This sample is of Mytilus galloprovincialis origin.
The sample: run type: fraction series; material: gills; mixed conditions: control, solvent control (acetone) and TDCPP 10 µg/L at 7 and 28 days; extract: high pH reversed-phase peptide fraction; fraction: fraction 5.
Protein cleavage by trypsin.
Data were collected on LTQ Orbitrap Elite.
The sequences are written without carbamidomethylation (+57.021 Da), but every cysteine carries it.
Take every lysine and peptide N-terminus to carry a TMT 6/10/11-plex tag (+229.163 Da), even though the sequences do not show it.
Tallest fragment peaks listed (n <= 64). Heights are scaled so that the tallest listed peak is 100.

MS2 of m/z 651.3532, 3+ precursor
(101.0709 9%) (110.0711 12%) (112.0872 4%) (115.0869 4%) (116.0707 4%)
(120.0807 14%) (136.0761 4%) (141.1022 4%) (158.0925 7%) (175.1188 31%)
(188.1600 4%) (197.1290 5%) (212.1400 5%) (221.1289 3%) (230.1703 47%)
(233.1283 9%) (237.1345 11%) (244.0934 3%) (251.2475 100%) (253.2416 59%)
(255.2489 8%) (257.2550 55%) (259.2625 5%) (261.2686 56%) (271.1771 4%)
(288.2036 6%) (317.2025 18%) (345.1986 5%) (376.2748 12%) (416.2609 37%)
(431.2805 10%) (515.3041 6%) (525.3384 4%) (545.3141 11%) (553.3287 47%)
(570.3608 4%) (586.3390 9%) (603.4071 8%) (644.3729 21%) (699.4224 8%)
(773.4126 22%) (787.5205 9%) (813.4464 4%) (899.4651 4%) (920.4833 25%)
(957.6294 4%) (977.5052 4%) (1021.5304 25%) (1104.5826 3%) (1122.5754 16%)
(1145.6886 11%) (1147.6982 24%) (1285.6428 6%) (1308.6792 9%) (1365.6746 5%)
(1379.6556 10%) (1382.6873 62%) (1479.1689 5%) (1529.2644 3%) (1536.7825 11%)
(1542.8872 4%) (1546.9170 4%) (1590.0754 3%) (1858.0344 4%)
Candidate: SPRPYTTFELDQIR
Conf.: confident, 99%
Chemical formula: C85[13C]4H139N22[15N]O26 | Theoretical neutral mass: 1951.0366 Da | Precursor error: +0.6 ppm | Share of listed intensity explained: 46% | Source protein: DUF4795 domain-containing protein (MGAL_10B048926, A0A8B6G5Q9) | Location: 607-620 | Organism: Mytilus galloprovincialis | Observed mass: 1951.038 Da | Residues the ladder does not order: P2-R3, L10-D11
Fragment ions: 1382.6873: y11; 553.3287: b3-NH3; 230.1703: intact tag; 416.2609: y3; 175.1188: y1; 1021.5304: y8; 920.4833: y7; 773.4126: y6; 644.3729: y5; 317.2025: b1; 1122.5754: y9; 120.0807: immonium F; 1536.7825: b11; 1308.6792: b9; 101.0709: immonium Q; 158.0925: y1-NH3; 1285.6428: y10; 288.2036: y2; 1365.6746: y11-NH3; 813.4464: b5-NH3; 271.1771: y2-NH3; 136.0761: immonium Y; 570.3608: b3; 112.0872: immonium R-NH3; 244.0934: int. DQ